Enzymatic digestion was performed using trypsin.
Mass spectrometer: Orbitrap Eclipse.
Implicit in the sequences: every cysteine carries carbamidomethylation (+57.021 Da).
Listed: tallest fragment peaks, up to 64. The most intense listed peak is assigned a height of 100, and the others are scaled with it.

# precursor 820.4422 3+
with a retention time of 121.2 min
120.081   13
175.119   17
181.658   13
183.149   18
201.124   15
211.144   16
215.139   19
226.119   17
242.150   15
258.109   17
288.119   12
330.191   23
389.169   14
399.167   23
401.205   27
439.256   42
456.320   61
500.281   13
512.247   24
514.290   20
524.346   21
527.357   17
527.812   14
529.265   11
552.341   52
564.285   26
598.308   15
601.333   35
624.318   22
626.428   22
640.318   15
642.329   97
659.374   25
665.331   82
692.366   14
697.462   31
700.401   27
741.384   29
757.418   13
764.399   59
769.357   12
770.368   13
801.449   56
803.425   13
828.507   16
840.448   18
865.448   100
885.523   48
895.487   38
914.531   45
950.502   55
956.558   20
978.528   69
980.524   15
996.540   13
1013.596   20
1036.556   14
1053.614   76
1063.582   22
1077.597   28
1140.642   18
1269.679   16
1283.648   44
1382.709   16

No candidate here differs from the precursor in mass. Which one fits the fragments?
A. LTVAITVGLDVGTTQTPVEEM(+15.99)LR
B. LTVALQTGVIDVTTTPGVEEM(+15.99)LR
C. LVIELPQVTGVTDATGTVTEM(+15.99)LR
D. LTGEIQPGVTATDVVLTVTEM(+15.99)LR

D: LTGEIQPGVTATDVVLTVTEM(+15.99)LR. Matched b and y fragment ions: 3 for A, 3 for B, 5 for C and 14 for D.

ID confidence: 0.99
Peak assignments:
- y7, 865.448
- y5, 665.331
- y8, 978.528
- y6, 764.399
- y7-CH4SO, 801.449
- y8-CH4SO, 914.531
- b13, 1283.648
- b9, 895.487
- y5-CH4SO, 601.333
- y9, 1077.597
- b4, 401.205
- y6-CH4SO, 700.401
- y4, 564.285
- b5, 514.290
- y9-CH4SO, 1013.596
- b2, 215.139
- y1, 175.119
- b14, 1382.709
- internal TATD, 389.169
- y4-CH4SO, 500.281
- b10, 996.540
- internal TGE, 288.119